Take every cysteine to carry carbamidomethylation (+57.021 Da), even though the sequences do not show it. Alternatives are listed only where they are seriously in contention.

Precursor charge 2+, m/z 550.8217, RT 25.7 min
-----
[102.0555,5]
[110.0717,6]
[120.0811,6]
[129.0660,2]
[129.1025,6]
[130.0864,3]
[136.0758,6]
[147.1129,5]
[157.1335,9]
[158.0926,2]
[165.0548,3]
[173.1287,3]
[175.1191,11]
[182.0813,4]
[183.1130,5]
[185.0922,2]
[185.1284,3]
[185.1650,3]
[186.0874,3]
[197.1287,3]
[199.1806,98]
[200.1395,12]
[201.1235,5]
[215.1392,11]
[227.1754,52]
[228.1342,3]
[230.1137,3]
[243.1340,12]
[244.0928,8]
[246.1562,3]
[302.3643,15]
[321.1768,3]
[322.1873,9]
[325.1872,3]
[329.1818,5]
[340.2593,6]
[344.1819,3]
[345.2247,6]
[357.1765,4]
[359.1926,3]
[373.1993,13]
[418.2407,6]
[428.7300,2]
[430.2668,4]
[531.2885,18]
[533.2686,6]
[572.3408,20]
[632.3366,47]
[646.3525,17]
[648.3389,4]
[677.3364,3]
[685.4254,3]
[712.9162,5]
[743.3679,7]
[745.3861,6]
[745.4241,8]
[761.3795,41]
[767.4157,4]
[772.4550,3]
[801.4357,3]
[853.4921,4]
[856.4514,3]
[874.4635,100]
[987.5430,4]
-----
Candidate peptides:
  LILETGEVAR	near certain, 99%
Mods: none
Molecular formula: C48H85N13O16
Calculated mass: 1099.6237 Da
Precursor mass error: +4.7 ppm
Matched intensity: 63%
Bonds covered: 8 of 9
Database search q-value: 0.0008
Observed mass: 1099.629 Da
Peak assignments: 175.1191 y1, 246.1562 y2, 345.2247 y3, 531.2885 y5, 632.3366 y6, 761.3795 y7, 874.4635 y8, 987.5430 y9, 227.1754 b2, 340.2593 b3, 158.0926 y1-NH3, 743.3679 y7-H2O, 856.4514 y8-H2O, 428.7300 y8-H2O++, 199.1806 a2, 215.1392 LE-CO internal, 243.1340 LE internal, 344.1819 LET internal, 357.1765 GEVA internal, 102.0555 imm(E)

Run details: Organism of origin: Legionella pneumophila. Protease for the digest: trypsin. Instrument: Q Exactive; fragmentation: HCD.